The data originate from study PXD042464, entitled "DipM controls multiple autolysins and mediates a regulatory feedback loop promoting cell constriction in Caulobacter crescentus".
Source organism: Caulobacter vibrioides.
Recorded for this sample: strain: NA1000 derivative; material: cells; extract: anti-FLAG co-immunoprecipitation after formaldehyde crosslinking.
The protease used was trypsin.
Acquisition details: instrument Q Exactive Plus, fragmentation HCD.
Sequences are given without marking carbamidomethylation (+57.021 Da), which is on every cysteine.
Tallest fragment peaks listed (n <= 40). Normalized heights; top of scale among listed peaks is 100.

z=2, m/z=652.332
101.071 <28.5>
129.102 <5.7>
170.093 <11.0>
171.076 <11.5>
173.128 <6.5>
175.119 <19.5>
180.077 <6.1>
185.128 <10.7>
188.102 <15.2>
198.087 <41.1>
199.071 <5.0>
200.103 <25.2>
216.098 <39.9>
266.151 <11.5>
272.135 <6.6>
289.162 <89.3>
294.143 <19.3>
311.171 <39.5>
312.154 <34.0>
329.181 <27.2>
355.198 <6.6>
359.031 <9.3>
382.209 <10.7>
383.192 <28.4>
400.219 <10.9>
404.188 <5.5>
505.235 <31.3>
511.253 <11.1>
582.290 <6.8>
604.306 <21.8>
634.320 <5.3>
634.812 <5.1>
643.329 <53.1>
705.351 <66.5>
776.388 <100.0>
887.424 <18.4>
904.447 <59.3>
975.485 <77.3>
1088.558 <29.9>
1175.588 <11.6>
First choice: QSIAQATVTDNR
Confidence: confident
Chemical formula: C52H90N18O21; Theoretical neutral mass: 1302.6528 Da; Explained intensity: 90%; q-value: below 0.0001; Protein: Prolyl endopeptidase family (CCNA_03801, A0A0H3CCK4); Species: Caulobacter vibrioides; Neutral mass: 1302.649 Da; Order not shown by the fragments: none
Annotated peaks:
101.071 <28.5> = a1
129.102 <5.7> = ?
170.093 <11.0> = ?
171.076 <11.5> = ?
173.128 <6.5> = ?
175.119 <19.5> = y1
180.077 <6.1> = ?
185.128 <10.7> = internal IA
188.102 <15.2> = a2
198.087 <41.1> = b2-H2O
199.071 <5.0> = b2-NH3
200.103 <25.2> = internal AQ
216.098 <39.9> = b2
266.151 <11.5> = ?
272.135 <6.6> = y2-NH3
289.162 <89.3> = y2
294.143 <19.3> = ?
311.171 <39.5> = b3-H2O
312.154 <34.0> = b3-NH3
329.181 <27.2> = b3
355.198 <6.6> = ?
359.031 <9.3> = ?
382.209 <10.7> = b4-H2O
383.192 <28.4> = b4-NH3
400.219 <10.9> = b4
404.188 <5.5> = y3
505.235 <31.3> = y4
511.253 <11.1> = b5-NH3
582.290 <6.8> = b6-NH3
604.306 <21.8> = y5
634.320 <5.3> = ?
634.812 <5.1> = ?
643.329 <53.1> = parent-H2O^2
705.351 <66.5> = y6
776.388 <100.0> = y7
887.424 <18.4> = y8-NH3
904.447 <59.3> = y8
975.485 <77.3> = y9
1088.558 <29.9> = y10
1175.588 <11.6> = y11